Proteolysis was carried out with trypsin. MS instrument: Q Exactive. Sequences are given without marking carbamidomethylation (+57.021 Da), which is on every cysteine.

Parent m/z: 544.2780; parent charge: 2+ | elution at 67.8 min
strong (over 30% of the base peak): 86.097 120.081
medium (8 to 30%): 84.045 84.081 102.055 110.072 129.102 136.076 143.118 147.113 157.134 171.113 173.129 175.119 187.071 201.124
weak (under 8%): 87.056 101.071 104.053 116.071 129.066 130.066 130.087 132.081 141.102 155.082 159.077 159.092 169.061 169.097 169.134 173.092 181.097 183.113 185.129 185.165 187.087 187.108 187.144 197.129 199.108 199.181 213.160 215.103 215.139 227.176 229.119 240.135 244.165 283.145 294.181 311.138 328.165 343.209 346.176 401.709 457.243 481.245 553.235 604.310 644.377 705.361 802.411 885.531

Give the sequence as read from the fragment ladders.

Since the precursor at m/z 544.2780 has charge 2+, its neutral mass is 1086.541 Da.

With water plus a proton (19.018) as the starting point, the y ladder from the C-terminus reads:
y1 147.113: +128.095 = K
y2 294.181: +147.068 = F
y3 457.243: +163.062 = Y
y4 604.310: +147.067 = F
y5 705.361: +101.051 = T
y6 802.411: +97.050 = P
From the last y ion up to MH+: 285.14 = possibly E + R, or V + W (order not shown)

What the steps support is <285.14>PTFYFK; they leave the rest open.

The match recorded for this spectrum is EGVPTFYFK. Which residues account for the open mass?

EGV accounts for the 285.14 gap (calc. 285.132).
Whole peptide: calculated 1086.539 Da, measured 1086.541.

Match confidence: 99%
Peaks accounted for: 147.113 y_1 +K; 294.181 y_2 +F; 457.243 y_3 +Y; 604.310 y_4 +F; 705.361 y_5 +T; 802.411 y_6 +P; 401.709 y_6 2+; 187.071 b_2 +EG; 129.102 y_1-H2O; 130.087 y_1-NH3; 169.061 b_2-H2O; 102.055 a_1; 159.077 a_2; 328.165 int. PTF-H2O; 346.176 int. PTF; 84.045 imm. E-H2O; 84.081 imm. K-NH3; 120.081 imm. F; 136.076 imm. Y